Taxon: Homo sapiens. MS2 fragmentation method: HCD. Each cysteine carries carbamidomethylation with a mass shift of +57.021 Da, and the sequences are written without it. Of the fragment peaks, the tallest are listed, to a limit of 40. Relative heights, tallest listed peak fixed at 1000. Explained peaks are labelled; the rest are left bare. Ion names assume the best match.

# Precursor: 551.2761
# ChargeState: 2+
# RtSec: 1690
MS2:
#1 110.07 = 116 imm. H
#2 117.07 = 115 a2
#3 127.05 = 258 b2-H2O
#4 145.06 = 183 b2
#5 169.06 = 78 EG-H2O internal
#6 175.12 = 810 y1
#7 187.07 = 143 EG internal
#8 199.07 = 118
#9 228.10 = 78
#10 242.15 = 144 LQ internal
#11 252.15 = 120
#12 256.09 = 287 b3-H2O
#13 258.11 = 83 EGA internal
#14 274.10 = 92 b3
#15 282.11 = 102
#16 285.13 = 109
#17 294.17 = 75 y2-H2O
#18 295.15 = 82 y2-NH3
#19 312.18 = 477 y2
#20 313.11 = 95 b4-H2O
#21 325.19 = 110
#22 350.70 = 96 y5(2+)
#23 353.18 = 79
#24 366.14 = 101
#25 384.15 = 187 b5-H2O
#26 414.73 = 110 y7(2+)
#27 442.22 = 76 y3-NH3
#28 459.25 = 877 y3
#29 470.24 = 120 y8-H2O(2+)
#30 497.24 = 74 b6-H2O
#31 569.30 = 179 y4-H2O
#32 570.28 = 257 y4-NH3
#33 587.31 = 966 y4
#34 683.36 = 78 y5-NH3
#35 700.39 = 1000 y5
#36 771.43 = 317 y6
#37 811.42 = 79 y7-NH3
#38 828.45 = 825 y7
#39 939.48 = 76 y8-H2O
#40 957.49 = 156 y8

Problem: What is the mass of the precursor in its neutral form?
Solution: Evaluating 2 × (m/z − 1.00728) gives 1100.538 Da.

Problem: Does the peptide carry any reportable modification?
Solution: Negative.

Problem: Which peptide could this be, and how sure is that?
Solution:
  GSEGALQFHR (firm, 99%)

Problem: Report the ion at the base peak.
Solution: What appears at m/z 700.39 is y5, namely the last 5 residues (LQFHR), charge 1+.

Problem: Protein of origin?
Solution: Vasoactive intestinal polypeptide receptor 2 (VIPR2, P41587), residues 414 to 423.

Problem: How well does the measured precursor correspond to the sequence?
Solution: Calculated m/z 551.2754 implies an error of +1.2 ppm.